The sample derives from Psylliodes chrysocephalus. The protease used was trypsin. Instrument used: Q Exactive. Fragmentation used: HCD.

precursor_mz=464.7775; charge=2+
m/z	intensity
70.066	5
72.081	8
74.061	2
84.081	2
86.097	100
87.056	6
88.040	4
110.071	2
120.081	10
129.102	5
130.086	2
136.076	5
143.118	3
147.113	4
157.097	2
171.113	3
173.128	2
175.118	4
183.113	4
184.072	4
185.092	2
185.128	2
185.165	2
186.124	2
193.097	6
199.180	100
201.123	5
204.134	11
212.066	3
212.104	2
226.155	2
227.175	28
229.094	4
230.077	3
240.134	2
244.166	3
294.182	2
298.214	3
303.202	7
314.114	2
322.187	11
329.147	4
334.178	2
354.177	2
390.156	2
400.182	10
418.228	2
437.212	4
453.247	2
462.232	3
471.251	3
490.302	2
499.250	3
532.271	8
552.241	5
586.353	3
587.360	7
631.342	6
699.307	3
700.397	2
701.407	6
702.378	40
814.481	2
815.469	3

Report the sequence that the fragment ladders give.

The precursor is at m/z 464.7775, its charge is 2+, and its neutral mass is 927.540 Da.

y ladder (C-terminus first), start = water + proton (19.018):
y1 147.113: +128.095 = K
y2 204.134: +57.021 = G
y3 303.202: +99.068 = V
y4 418.228: +115.026 = D
y5 532.271: +114.043 = N
y6 631.342: +99.071 = V
y7 702.378: +71.036 = A
y8 815.469: +113.091 = L/I
Last y ion to MH+: 113.08 = L/I

From a start of one proton (1.007), the b ions read from the N-terminal end:
b2 227.175: +226.168 = possibly L/I + L/I
b3 298.214: +71.039 = A

The match is the peptide LIAVNDVGK. Its calculated mass is 927.539 Da. Caveat: nothing in these steps tells L from I.

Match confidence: high, 99%
Ion assignments: 72.081 [imm V] | 84.081 [imm K-NH3] | 86.097 [imm L/I] | 87.056 [imm N] | 88.040 [imm D] | 129.102 [y1-H2O] | 130.086 [y1-NH3] | 143.118 [int. AV-CO] | 147.113 [y1] | 157.097 [int. VG] | 171.113 [int. AV] | 185.128 [int. IA] | 186.124 [y2-H2O] | 199.180 [a2] | 204.134 [y2] | 227.175 [b2] | 230.077 [int. ND] | 298.214 [b3] | 303.202 [y3] | 329.147 [int. VND] | 400.182 [int. AVND] | 418.228 [y4] | 532.271 [y5] | 631.342 [y6] | 702.378 [y7] | 815.469 [y8]